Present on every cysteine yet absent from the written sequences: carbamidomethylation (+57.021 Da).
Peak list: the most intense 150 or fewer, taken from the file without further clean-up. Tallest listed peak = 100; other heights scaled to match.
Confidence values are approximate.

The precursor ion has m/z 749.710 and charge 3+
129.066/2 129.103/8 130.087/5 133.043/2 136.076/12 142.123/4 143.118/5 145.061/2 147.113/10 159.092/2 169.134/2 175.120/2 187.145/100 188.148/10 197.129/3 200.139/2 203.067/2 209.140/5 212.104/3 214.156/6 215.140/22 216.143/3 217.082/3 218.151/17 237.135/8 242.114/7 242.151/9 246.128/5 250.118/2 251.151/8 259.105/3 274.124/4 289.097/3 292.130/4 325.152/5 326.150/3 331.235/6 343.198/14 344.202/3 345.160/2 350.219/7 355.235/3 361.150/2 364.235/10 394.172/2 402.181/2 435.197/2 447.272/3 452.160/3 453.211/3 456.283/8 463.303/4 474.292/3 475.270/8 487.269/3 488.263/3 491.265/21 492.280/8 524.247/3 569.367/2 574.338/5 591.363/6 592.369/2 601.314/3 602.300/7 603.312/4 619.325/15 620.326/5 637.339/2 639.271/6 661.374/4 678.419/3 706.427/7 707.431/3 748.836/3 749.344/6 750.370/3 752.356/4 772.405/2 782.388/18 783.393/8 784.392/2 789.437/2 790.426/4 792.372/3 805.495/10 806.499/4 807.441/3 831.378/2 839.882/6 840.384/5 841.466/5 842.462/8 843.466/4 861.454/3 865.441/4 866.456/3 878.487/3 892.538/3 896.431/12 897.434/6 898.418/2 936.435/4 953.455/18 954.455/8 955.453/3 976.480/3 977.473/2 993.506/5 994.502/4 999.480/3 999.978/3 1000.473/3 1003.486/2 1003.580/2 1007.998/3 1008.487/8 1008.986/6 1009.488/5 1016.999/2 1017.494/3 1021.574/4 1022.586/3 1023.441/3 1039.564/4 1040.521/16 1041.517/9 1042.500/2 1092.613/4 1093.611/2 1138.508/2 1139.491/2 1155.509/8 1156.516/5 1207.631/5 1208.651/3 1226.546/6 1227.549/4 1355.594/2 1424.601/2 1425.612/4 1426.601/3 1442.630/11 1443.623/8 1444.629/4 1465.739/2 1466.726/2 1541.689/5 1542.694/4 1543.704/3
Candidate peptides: {"TLQIIHVSEADSGNYQCIAK": 0.99}
PTMs: only the fixed ones; Formula: C96H155N27O33S; Intensity explained: 71%; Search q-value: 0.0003; Protein: Neuronal cell adhesion molecule (NRCAM, Q92823); Residues: 324-343; Organism: Homo sapiens; Measured neutral mass: 2246.108 Da
Annotation: 187.145: a2, 215.140: b2, 491.265: y4, 782.388: y6, 953.455: y8, 218.151: y2, 619.325: y5, 343.198: b3, 896.431: y7, 136.076: imm(Y), 1442.630: y13, 147.113: y1, 364.235: int IIH, 805.495: b7, 188.148: a2 iso1, 242.151: int LQ, 954.455: y8 iso1, 129.103: y1-H2O, 1008.487: y18-NH3²⁺, 251.151: int IH, 1443.623: y13 iso1, 1155.509: y10, 237.135: int HV, 456.283: b4, 783.393: y6 iso1, 706.427: b6, 602.300: y5-NH3, 350.219: int IHV, 1008.986: y18-NH3²⁺ iso1, 331.235: y3, 897.434: y7 iso1, 214.156: int LQ-CO, 1226.546: y11, 839.882: y15²⁺, 1156.516: y10 iso1, 840.384: y15²⁺ iso1, 1009.488: y18-NH3²⁺ iso2, 130.087: y1-NH3, 620.326: y5 iso1, 1207.631: b11, 209.140: int HV-CO, 246.128: int CI-CO, 1541.689: y14, 806.499: b7 iso1, 1092.613: b10, 292.130: int YQ, 463.303: int IIHV, 936.435: y8-NH3, 1542.694: y14 iso1, 1021.574: b9, 274.124: int CI, 1425.612: y13-NH3, 1444.629: y13 iso2, 1227.549: y11 iso1, 197.129: b2-H2O, 452.160: int YQC, 1022.586: b9 iso1, 355.235: int LQI, 1017.494: y18²⁺ iso1, 1007.998: y18-H2O²⁺, 955.453: y8 iso2, 216.143: b2 iso1, 344.202: b3 iso1, 259.105: int SGN, 453.211: int HVSE, 217.082: int SE, 289.097: int QC, 1543.704: y14 iso2, 892.538: b8, 707.431: b6 iso1, 569.367: b5, 1465.739: b14, 1042.500: b19-NH3²⁺, 345.160: int CIA, 1016.999: y18²⁺, 1424.601: y13-H2O, 200.139: y2-H2O, 203.067: int DS, 402.181: int QCI, 784.392: y6 iso2, 1093.611: b10 iso1, 133.043: imm(C(cam)), 1355.594: y12, 145.061: int SG

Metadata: The sample derives from Homo sapiens. Sample details: material: lens fiber cells; extract: urea-insoluble fraction. Proteolytic enzyme: trypsin. Which instrument and fragmentation? Q Exactive and HCD.